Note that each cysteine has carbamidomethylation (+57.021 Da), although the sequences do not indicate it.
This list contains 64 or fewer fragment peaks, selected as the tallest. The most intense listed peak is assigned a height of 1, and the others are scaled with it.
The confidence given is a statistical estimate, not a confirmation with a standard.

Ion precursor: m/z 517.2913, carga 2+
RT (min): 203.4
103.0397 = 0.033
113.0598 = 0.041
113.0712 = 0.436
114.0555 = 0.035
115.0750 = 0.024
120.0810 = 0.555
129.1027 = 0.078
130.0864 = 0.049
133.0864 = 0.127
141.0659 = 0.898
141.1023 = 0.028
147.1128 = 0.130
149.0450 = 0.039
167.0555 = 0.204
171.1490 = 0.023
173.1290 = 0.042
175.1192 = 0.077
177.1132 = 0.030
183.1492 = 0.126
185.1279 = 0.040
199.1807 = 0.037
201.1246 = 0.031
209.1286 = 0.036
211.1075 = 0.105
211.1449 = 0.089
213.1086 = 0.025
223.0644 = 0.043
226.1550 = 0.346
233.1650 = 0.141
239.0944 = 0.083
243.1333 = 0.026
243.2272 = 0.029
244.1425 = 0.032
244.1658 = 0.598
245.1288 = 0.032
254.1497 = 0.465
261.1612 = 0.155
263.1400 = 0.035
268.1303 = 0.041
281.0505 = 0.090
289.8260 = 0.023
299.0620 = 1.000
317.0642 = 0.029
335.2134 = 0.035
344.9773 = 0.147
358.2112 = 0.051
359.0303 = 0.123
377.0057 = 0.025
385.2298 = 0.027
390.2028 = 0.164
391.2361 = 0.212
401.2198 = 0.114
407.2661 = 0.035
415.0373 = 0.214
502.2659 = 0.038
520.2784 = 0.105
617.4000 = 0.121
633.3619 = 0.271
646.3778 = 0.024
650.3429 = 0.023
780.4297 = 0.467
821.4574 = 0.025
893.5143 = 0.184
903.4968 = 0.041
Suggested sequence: (carb)-PLFLEFPK
ID confidence: 99%
Competing matches: none
Elemental formula: C52H76N10O12
Mass error: +3.5 ppm
Backbone bonds with an ion: 7 of 7
Protein match: Lysosomal alpha-glucosidase (GAA, P10253)
Organism: Homo sapiens
Residues the ladder does not order: none
Identified fragments: y1 (147.1128) | y2 (244.1658) | y3 (391.2361) | y4 (520.2784) | y5 (633.3619) | y6 (780.4297) | y7 (893.5143) | b1 (141.0659) | b2 (254.1497) | b3 (401.2198) | y1-18 (129.1027) | y1-17 (130.0864) | y4-18 (502.2659) | a1 (113.0712) | a2 (226.1550) | LF-28 internal (233.1650) | LE internal (243.1333) | FP internal (245.1288) | LF internal (261.1612) | FLE internal (390.2028) | Imm-F (120.0810)

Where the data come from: The sample is from Homo sapiens. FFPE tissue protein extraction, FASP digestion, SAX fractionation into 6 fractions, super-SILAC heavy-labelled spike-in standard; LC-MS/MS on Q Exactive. Experimental condition: material: prostate tissue, FFPE radical prostatectomy; extract: whole cell protein extract, FASP digest; method: super-SILAC spike-in, SAX fractionation, Q Exactive. Protease used: trypsin. Ion dissociation was performed by HCD.